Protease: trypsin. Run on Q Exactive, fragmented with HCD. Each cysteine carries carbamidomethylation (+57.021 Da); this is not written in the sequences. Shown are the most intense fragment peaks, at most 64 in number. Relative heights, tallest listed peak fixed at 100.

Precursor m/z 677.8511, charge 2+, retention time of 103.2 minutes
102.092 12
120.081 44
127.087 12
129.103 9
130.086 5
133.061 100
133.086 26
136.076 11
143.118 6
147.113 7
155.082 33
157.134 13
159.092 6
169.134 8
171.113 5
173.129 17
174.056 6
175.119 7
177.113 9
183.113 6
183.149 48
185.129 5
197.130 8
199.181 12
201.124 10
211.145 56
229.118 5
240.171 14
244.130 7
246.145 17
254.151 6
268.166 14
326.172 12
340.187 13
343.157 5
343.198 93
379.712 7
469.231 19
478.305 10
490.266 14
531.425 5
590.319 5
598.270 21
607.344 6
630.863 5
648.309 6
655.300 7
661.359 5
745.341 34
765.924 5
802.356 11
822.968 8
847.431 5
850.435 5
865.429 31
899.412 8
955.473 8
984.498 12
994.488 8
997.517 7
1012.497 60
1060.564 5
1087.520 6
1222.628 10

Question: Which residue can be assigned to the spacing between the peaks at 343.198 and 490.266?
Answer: Here the gap is 147.068, a match for phenylalanine (F) with its residue mass of 147.068.

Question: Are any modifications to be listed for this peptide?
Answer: No modification to report.

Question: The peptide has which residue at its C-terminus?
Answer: N (asparagine).

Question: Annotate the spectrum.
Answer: 133.061 y(1), 343.198 y(3), 1012.497 b(9), 211.145 internal PI, 183.149 internal PI-CO, 120.081 immonium F, 745.341 internal PIEEEF, 155.082 b(2), 865.429 b(8), 598.270 internal PIEEE, 469.231 internal PIEE, 246.145 y(2), 240.171 a(3), 490.266 y(4), 268.166 b(3), 340.187 internal PIE, 326.172 y(3)-NH3, 984.498 a(9), 127.087 a(2), 1222.628 b(11), 478.305 b(5), 994.488 b(9)-H2O, 1087.520 y(9), 607.344 b(6), 229.118 y(2)-NH3

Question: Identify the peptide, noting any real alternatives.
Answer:
- GPIPIEEEFPLN (99%)

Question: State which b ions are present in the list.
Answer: b2, b3, b5, b6, b8, b9 and b11.

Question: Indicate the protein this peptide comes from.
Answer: 5'-3' exoribonuclease 1 (XRN1, P22147), residues 915 to 926.